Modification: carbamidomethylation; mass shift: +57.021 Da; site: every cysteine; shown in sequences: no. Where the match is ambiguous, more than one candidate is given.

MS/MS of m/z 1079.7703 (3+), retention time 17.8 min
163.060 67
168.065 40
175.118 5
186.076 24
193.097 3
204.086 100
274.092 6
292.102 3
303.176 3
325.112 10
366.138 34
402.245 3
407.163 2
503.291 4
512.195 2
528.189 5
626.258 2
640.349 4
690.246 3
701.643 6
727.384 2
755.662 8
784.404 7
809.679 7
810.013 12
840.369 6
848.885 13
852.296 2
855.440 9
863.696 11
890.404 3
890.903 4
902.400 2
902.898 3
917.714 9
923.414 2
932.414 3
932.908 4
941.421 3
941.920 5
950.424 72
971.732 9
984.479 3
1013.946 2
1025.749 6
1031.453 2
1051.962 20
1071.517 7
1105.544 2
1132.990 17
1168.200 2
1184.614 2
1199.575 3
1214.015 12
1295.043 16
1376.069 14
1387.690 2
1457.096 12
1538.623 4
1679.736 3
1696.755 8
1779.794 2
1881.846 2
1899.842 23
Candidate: GYYNQSEGGSHTIQR with an N-glycan of about 1541 Da, composition not settled
Posterior probability: 0.90
Annotated peaks:
163.060 67 unknown
168.065 40 oxonium HexNAc-2H2O
175.118 5 y(1)
186.076 24 oxonium HexNAc-H2O
193.097 3 a(2)
204.086 100 oxonium HexNAc
274.092 6 unknown
292.102 3 unknown
303.176 3 y(2)
325.112 10 unknown
366.138 34 oxonium HexHexNAc
402.245 3 unknown
407.163 2 unknown
503.291 4 unknown
512.195 2 unknown
528.189 5 oxonium Hex2HexNAc
626.258 2 b(5)
640.349 4 unknown
690.246 3 unknown
701.643 6 Y2^3
727.384 2 unknown
755.662 8 Y3^3
784.404 7 unknown
809.679 7 Y4^3
810.013 12 Y4^3 isotope
840.369 6 unknown
848.885 13 Y0^2
852.296 2 unknown
855.440 9 y(8)
863.696 11 Y5^3
890.404 3 unknown
890.903 4 unknown
902.400 2 unknown
902.898 3 unknown
917.714 9 unknown
923.414 2 unknown
932.414 3 unknown
932.908 4 unknown
941.421 3 unknown
941.920 5 unknown
950.424 72 Y1^2
971.732 9 unknown
984.479 3 y(9)
1013.946 2 unknown
1025.749 6 unknown
1031.453 2 unknown
1051.962 20 Y2^2
1071.517 7 y(10)
1105.544 2 unknown
1132.990 17 Y3^2
1168.200 2 unknown
1184.614 2 unknown
1199.575 3 y(11)
1214.015 12 Y4^2
1295.043 16 Y5^2
1376.069 14 unknown
1387.690 2 unknown
1457.096 12 unknown
1538.623 4 unknown
1679.736 3 unknown
1696.755 8 Y0
1779.794 2 unknown
1881.846 2 unknown
1899.842 23 Y1

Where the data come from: Digestion: trypsin. Fragmentation method: HCD.